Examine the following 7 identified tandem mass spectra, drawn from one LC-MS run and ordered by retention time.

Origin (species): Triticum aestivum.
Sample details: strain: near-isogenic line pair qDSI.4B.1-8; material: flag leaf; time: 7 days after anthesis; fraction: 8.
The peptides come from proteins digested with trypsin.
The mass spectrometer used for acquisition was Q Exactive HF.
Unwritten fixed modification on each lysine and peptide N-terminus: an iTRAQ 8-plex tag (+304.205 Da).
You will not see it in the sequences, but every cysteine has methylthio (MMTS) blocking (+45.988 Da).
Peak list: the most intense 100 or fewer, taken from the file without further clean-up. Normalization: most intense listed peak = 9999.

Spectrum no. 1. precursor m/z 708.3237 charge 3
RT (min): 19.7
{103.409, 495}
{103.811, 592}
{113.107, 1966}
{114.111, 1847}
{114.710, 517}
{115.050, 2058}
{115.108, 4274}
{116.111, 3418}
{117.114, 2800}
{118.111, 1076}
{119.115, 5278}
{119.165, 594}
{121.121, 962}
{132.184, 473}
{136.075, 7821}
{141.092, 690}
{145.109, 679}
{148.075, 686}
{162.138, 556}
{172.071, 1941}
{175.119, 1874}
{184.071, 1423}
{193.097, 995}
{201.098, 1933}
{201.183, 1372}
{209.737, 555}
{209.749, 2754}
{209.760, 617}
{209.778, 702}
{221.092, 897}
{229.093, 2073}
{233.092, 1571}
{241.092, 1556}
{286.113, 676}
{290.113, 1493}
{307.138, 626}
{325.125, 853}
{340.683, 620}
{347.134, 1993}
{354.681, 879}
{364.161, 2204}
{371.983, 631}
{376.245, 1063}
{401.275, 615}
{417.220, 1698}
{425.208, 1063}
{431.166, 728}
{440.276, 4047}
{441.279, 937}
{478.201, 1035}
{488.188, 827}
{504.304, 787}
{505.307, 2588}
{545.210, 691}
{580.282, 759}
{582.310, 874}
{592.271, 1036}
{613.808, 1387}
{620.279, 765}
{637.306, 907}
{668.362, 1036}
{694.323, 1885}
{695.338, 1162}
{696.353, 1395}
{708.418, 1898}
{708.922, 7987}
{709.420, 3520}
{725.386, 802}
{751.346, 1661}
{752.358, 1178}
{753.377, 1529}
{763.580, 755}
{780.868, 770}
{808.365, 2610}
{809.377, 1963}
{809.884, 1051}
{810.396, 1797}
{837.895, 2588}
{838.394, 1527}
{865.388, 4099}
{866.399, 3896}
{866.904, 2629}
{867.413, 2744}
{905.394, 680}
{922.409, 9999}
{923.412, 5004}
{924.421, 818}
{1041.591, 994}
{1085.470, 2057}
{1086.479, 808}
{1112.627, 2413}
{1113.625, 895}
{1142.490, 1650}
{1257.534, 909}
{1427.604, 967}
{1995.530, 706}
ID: GGGGYGGGGGGYGGGGGGYGGQR (prob. 0.99)
Assigned peaks: 113.107 is tag reporter | 114.111 is tag reporter | 115.050 is internal-GG | 115.108 is tag reporter | 116.111 is tag reporter | 117.114 is tag reporter | 118.111 is tag reporter | 119.115 is tag reporter | 121.121 is tag reporter | 136.075 is imm Y | 172.071 is internal-GGG | 175.119 is y1+ | 193.097 is internal-GY-CO | 221.092 is internal-GY | 229.093 is internal-GGGG | 417.220 is y4+ | 580.282 is y5+ | 620.279 is y6-NH3+ | 637.306 is y6+ | 668.362 is a5+ | 694.323 is y7+ | 696.353 is b5+ | 725.386 is a6+ | 751.346 is y8+ | 753.377 is b6+ | 808.365 is y9+ | 810.396 is b7+ | 865.388 is y10+ | 922.409 is y11+ | 923.412 is y11+ isotope | 924.421 is y11+ 2nd isotope | 1085.470 is y12+ | 1086.479 is y12+ isotope | 1142.490 is y13+ | 1427.604 is y18+

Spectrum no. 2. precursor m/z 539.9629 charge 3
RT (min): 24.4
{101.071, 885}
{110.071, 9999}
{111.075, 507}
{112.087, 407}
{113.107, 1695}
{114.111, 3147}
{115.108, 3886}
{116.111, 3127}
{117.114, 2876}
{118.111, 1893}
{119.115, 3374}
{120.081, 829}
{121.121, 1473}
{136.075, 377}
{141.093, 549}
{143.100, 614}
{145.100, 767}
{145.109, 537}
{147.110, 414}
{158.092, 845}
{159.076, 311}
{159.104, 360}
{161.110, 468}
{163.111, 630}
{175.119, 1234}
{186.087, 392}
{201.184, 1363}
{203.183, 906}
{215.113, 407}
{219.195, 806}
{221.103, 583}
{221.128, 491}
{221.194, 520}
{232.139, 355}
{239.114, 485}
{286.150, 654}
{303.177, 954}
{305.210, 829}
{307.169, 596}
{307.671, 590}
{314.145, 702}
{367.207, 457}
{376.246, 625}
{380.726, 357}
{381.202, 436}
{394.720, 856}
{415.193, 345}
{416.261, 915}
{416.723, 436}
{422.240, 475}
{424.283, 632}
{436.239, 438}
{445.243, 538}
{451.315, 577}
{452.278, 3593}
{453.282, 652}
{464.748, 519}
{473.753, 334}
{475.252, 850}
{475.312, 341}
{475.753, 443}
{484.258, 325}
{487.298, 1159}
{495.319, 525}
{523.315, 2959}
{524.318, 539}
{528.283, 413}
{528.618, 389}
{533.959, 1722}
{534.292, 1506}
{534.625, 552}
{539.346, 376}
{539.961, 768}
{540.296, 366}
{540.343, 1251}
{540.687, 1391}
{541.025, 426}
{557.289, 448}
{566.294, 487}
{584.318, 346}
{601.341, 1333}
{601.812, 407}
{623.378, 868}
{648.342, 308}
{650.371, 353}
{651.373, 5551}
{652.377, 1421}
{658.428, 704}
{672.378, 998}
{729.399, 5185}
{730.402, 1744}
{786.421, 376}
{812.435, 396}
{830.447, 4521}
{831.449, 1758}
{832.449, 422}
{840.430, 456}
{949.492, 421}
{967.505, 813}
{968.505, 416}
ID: FAQHTGANAIAGR (prob. 0.99)
Assigned peaks: 101.071 is imm Q | 110.071 is imm H | 111.075 is imm H isotope | 112.087 is imm R-NH3 | 113.107 is tag reporter | 114.111 is tag reporter | 115.108 is tag reporter | 116.111 is tag reporter | 117.114 is tag reporter | 118.111 is tag reporter | 119.115 is tag reporter | 121.121 is tag reporter | 158.092 is y1-NH3+ | 159.076 is internal-TG | 175.119 is y1+ | 186.087 is internal-AN | 215.113 is y2-NH3+ | 221.103 is internal-HT-H2O | 232.139 is y2+ | 239.114 is internal-HT | 286.150 is y3-NH3+ | 303.177 is y3+ | 305.210 is intact tag | 314.145 is internal-GANA | 394.720 is b4++ | 416.261 is y4+ | 424.283 is a1+ | 436.239 is b5-H2O++ | 445.243 is b5++ | 452.278 is b1+ | 453.282 is b1+ isotope | 464.748 is b6-H2O++ | 473.753 is b6++ | 475.252 is y10-H2O++ | 475.753 is y10-H2O++ isotope | 484.258 is y10++ | 487.298 is y5+ | 495.319 is a2+ | 523.315 is b2+ | 524.318 is b2+ isotope | 533.959 is prec-H2O+++ | 534.292 is prec-H2O+++ isotope | 534.625 is prec-H2O+++ 2nd isotope | 539.961 is prec+++ | 540.296 is prec+++ isotope | 557.289 is b8-H2O++ | 566.294 is b8++ | 584.318 is y6-NH3+ | 601.341 is y6+ | 601.812 is b9++ | 623.378 is a3+ | 651.373 is b3+ | 652.377 is b3+ isotope | 672.378 is y7+ | 729.399 is y8+ | 730.402 is y8+ isotope | 812.435 is y9-H2O+ | 830.447 is y9+ | 831.449 is y9+ isotope | 832.449 is y9+ 2nd isotope | 949.492 is y10-H2O+ | 967.505 is y10+ | 968.505 is y10+ isotope

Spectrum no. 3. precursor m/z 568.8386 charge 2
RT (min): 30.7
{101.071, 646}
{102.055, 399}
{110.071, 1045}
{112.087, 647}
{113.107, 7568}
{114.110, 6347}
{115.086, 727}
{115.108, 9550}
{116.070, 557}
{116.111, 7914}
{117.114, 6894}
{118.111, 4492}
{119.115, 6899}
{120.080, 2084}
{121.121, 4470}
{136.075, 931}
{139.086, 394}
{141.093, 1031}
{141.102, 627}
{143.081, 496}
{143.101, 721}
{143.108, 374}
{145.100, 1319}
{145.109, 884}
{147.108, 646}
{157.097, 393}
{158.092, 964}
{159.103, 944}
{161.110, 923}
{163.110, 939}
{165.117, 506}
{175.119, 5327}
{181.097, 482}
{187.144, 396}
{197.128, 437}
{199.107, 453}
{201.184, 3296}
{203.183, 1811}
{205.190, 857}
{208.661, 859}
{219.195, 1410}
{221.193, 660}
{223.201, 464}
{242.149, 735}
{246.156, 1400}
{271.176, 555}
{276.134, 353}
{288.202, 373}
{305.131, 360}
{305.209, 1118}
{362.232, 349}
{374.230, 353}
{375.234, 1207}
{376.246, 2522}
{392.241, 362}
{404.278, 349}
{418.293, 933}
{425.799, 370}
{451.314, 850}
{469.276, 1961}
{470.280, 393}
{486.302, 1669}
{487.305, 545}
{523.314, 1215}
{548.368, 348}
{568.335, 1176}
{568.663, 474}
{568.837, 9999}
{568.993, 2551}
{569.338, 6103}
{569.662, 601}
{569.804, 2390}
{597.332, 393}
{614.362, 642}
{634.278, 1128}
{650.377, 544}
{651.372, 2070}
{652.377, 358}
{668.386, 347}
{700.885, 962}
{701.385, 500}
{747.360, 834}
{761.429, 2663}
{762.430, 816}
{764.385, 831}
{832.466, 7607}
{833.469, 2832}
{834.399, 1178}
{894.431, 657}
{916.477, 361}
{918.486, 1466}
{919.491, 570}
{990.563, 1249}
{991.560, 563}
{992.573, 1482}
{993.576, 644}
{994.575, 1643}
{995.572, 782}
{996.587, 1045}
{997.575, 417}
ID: AFQPTIR (prob. 0.95)
Assigned peaks: 101.071 is imm Q | 112.087 is imm R-NH3 | 113.107 is tag reporter | 114.110 is tag reporter | 115.108 is tag reporter | 116.111 is tag reporter | 117.114 is tag reporter | 118.111 is tag reporter | 119.115 is tag reporter | 121.121 is tag reporter | 158.092 is y1-NH3+ | 175.119 is y1+ | 271.176 is y2-NH3+ | 288.202 is y2+ | 376.246 is b1+ | 469.276 is y4-NH3+ | 470.280 is y4-NH3+ isotope | 486.302 is y4+ | 487.305 is y4+ isotope | 523.314 is b2+ | 568.837 is prec++ | 569.338 is prec++ isotope | 597.332 is y5-NH3+ | 614.362 is y5+ | 651.372 is b3+ | 652.377 is b3+ isotope | 761.429 is y6+ | 762.430 is y6+ isotope

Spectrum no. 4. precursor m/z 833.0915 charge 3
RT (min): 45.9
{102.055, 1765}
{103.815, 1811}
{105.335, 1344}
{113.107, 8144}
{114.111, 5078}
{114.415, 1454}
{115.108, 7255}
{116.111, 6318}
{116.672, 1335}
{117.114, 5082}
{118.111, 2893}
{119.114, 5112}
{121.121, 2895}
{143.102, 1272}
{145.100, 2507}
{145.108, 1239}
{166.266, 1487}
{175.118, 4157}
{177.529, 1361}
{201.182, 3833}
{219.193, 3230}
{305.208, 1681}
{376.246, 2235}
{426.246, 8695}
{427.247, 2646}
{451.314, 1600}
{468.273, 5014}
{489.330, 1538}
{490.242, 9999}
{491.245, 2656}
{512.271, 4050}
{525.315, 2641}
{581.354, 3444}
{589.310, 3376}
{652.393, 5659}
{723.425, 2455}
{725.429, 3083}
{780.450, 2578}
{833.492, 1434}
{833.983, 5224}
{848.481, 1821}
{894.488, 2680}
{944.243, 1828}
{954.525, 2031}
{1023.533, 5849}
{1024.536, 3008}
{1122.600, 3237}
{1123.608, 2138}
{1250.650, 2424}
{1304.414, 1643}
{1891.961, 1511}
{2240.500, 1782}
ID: YIAAGNEVQGGDTQSIVPAM[Oxidation]R (prob. 0.99)
Assigned peaks: 102.055 is imm E | 113.107 is tag reporter | 114.111 is tag reporter | 115.108 is tag reporter | 116.111 is tag reporter | 117.114 is tag reporter | 118.111 is tag reporter | 119.114 is tag reporter | 121.121 is tag reporter | 175.118 is y1+ | 305.208 is intact tag | 426.246 is y4-CH4SO+ | 427.247 is y4-CH4SO+ isotope | 468.273 is b1+ | 490.242 is y4+ | 491.245 is y4+ isotope | 581.354 is b2+ | 589.310 is y5+ | 652.393 is b3+ | 723.425 is b4+ | 725.429 is y7-CH4SO+ | 780.450 is b5+ | 894.488 is b6+ | 954.525 is y9-CH4SO+ | 1023.533 is b7+ | 1024.536 is b7+ isotope | 1122.600 is b8+ | 1123.608 is b8+ isotope | 1250.650 is b9+

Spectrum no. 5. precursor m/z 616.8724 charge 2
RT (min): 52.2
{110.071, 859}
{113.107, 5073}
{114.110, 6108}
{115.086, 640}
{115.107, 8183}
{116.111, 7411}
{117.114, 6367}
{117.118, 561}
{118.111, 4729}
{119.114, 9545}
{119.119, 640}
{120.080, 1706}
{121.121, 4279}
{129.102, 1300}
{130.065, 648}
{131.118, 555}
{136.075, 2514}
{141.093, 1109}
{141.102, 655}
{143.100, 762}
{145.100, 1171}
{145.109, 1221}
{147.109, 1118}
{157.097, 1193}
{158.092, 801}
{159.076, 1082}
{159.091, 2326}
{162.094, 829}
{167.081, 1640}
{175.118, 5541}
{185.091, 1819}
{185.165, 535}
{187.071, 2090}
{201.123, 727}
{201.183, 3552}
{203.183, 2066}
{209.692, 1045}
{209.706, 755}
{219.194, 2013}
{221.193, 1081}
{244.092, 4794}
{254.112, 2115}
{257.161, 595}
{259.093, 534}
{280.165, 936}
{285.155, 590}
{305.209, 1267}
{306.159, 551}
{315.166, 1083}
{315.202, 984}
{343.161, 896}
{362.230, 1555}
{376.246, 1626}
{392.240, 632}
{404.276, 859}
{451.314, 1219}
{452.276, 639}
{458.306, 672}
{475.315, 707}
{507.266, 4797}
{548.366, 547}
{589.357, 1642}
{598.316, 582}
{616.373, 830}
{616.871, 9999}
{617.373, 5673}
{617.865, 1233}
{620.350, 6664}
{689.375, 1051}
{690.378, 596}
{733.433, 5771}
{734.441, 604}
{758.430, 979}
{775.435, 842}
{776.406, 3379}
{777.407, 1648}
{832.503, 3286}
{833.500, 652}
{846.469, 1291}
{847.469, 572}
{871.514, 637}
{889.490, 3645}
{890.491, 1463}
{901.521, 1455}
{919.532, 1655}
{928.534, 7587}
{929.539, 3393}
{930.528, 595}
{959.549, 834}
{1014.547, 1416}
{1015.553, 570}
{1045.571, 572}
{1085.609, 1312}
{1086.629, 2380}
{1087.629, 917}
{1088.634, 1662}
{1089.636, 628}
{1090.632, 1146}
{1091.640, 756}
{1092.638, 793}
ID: GINWALVR (prob. 0.99)
Assigned peaks: 113.107 is tag reporter | 114.110 is tag reporter | 115.107 is tag reporter | 116.111 is tag reporter | 117.114 is tag reporter | 117.118 is tag reporter | 118.111 is tag reporter | 119.114 is tag reporter | 119.119 is tag reporter | 121.121 is tag reporter | 158.092 is y1-NH3+ | 159.091 is imm W | 175.118 is y1+ | 257.161 is y2-NH3+ | 305.209 is intact tag | 362.230 is b1+ | 458.306 is y4+ | 475.315 is b2+ | 589.357 is b3+ | 616.871 is prec++ | 617.373 is prec++ isotope | 758.430 is y6+ | 775.435 is b4+ | 846.469 is b5+ | 847.469 is b5+ isotope | 871.514 is y7+ | 959.549 is b6+

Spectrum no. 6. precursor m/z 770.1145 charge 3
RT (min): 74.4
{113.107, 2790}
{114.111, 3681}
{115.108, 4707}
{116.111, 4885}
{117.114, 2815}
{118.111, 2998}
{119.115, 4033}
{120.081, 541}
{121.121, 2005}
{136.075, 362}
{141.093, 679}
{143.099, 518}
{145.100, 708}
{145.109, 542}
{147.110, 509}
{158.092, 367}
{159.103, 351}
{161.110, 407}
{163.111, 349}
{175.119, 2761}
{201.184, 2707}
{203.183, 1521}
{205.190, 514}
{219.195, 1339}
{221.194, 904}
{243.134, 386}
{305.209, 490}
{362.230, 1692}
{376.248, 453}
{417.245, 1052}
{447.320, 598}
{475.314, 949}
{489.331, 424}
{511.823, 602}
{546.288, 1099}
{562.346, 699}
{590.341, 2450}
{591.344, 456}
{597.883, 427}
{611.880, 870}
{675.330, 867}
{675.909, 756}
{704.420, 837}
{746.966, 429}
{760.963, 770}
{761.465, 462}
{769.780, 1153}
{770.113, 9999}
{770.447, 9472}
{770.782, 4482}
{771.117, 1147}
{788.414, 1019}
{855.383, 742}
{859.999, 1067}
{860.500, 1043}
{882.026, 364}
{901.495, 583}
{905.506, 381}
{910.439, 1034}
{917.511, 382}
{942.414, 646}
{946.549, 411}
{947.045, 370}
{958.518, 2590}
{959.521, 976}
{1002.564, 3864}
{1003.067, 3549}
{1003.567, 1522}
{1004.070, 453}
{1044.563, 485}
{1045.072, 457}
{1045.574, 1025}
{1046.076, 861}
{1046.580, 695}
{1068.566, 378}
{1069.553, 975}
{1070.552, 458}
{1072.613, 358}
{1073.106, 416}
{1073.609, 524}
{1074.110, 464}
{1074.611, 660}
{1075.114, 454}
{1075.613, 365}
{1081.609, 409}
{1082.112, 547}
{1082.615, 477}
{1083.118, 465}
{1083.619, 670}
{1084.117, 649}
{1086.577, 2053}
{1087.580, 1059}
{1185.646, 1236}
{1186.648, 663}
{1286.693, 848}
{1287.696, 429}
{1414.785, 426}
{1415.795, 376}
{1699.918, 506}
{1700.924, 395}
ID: GIDKTVQGLIEELER (prob. 0.99)
Assigned peaks: 113.107 is tag reporter | 114.111 is tag reporter | 115.108 is tag reporter | 116.111 is tag reporter | 117.114 is tag reporter | 118.111 is tag reporter | 119.115 is tag reporter | 121.121 is tag reporter | 158.092 is y1-NH3+ | 175.119 is y1+ | 243.134 is internal-IE | 305.209 is intact tag | 362.230 is b1+ | 417.245 is y3+ | 447.320 is a2+ | 475.314 is b2+ | 511.823 is b4++ | 546.288 is y4+ | 562.346 is b5++ | 590.341 is b3+ | 591.344 is b3+ isotope | 611.880 is b6++ | 675.330 is y5+ | 675.909 is b7++ | 704.420 is b8++ | 760.963 is b9++ | 761.465 is b9++ isotope | 770.113 is prec+++ | 770.447 is prec+++ isotope | 770.782 is prec+++ 2nd isotope | 771.117 is prec+++ 3rd isotope | 788.414 is y6+ | 859.999 is y12++ | 860.500 is y12++ isotope | 882.026 is b11++ | 901.495 is y7+ | 917.511 is y13++ | 946.549 is b12++ | 947.045 is b12++ isotope | 958.518 is y8+ | 959.521 is y8+ isotope | 1068.566 is y9-H2O+ | 1069.553 is y9-NH3+ | 1070.552 is y9-NH3+ isotope | 1086.577 is y9+ | 1087.580 is y9+ isotope | 1185.646 is y10+ | 1186.648 is y10+ isotope | 1286.693 is y11+ | 1287.696 is y11+ isotope

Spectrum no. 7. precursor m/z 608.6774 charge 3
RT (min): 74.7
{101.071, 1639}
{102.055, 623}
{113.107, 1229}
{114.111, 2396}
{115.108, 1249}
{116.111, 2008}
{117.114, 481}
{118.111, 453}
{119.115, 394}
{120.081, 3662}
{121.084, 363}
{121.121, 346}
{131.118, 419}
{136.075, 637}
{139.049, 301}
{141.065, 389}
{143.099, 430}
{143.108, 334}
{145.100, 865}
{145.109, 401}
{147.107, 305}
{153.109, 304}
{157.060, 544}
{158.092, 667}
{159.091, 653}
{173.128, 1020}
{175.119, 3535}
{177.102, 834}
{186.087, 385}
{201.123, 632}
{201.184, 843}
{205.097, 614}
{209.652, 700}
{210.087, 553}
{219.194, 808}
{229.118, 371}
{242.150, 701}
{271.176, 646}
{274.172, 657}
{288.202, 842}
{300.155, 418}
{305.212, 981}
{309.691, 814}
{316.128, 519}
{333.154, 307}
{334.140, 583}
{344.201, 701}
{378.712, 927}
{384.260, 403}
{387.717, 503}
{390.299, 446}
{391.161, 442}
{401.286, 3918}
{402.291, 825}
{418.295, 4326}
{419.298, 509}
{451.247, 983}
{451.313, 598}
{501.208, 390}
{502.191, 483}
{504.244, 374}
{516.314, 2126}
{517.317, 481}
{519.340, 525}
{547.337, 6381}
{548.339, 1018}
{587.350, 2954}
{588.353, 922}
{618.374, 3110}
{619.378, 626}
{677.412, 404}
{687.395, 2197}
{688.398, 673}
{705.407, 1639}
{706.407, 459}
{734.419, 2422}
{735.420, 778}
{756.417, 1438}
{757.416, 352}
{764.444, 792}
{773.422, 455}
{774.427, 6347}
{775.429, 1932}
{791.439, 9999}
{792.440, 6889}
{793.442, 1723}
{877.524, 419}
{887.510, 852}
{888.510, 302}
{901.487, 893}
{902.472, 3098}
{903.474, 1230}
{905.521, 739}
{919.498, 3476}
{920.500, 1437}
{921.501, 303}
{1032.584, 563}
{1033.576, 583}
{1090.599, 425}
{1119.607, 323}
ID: LEASSLQGFADLLR (prob. 0.99)
Assigned peaks: 101.071 is imm Q | 102.055 is imm E | 113.107 is tag reporter | 114.111 is tag reporter | 115.108 is tag reporter | 116.111 is tag reporter | 117.114 is tag reporter | 118.111 is tag reporter | 119.115 is tag reporter | 121.121 is tag reporter | 158.092 is y1-NH3+ | 173.128 is internal-SL-CO | 175.119 is y1+ | 177.102 is internal-GF-CO | 186.087 is internal-QG | 201.123 is internal-SL | 205.097 is internal-GF | 229.118 is internal-DL | 242.150 is internal-LQ | 271.176 is y2-NH3+ | 288.202 is y2+ | 300.155 is internal-ADL | 305.212 is intact tag | 333.154 is internal-QGF | 334.140 is internal-FAD | 384.260 is y3-NH3+ | 390.299 is a1+ | 391.161 is internal-GFAD | 401.286 is y3+ | 402.291 is y3+ isotope | 418.295 is b1+ | 419.298 is b1+ isotope | 451.247 is y8-H2O++ | 516.314 is y4+ | 517.317 is y4+ isotope | 519.340 is a2+ | 547.337 is b2+ | 548.339 is b2+ isotope | 587.350 is y5+ | 588.353 is y5+ isotope | 618.374 is b3+ | 619.378 is b3+ isotope | 677.412 is a4+ | 687.395 is b4-H2O+ | 688.398 is b4-H2O+ isotope | 705.407 is b4+ | 706.407 is b4+ isotope | 734.419 is y6+ | 735.420 is y6+ isotope | 773.422 is y7-H2O+ | 774.427 is b5-H2O+ | 775.429 is b5-H2O+ isotope | 791.439 is y7+ | 792.440 is y7+ isotope | 793.442 is y7+ 2nd isotope | 877.524 is a6+ | 887.510 is b6-H2O+ | 888.510 is b6-H2O+ isotope | 901.487 is y8-H2O+ | 902.472 is y8-NH3+ | 903.474 is y8-NH3+ isotope | 905.521 is b6+ | 919.498 is y8+ | 920.500 is y8+ isotope | 921.501 is y8+ 2nd isotope | 1032.584 is y9+ | 1033.576 is b7+ | 1090.599 is b8+ | 1119.607 is y10+